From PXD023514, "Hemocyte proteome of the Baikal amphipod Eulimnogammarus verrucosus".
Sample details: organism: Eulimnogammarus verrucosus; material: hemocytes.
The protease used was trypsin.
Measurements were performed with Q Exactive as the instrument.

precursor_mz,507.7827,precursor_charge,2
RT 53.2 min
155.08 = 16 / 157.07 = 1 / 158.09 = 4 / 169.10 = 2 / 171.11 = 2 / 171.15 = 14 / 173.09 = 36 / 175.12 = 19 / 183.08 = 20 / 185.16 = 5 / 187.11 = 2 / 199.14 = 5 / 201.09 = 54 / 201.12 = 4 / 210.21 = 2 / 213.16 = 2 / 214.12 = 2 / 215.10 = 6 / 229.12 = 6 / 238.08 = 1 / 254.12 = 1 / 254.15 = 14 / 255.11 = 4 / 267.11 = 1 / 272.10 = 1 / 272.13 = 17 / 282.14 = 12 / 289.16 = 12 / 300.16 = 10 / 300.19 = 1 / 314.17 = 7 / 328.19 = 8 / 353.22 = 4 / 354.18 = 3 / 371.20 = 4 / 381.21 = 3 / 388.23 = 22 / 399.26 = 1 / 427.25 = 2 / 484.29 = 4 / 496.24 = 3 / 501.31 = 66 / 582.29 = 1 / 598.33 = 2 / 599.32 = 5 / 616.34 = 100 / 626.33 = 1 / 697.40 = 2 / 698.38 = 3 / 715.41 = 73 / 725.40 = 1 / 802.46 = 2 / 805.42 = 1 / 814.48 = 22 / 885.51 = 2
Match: AEIAELVNR (prob. 98%)
Theoretical neutral mass: 1013.5506 Da
Precursor mass error: +0.3 ppm
Explained intensity: 48%
Backbone bonds with an ion: 6 of 8
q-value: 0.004
Measured neutral mass: 1013.551 Da
Order taken from the database: A1-E2, A4-E5
Identified fragments:
158.09 → y1-NH3
173.09 → a2
175.12 → y1
183.08 → b2-H2O
185.16 → internal LV-CO
201.09 → b2
213.16 → internal LV
214.12 → internal VN
272.13 → y2-NH3
289.16 → y2
314.17 → b3
371.20 → y3-NH3
388.23 → y3
427.25 → internal IAEL
484.29 → y4-NH3
496.24 → b5-H2O
501.31 → y4
814.48 → y7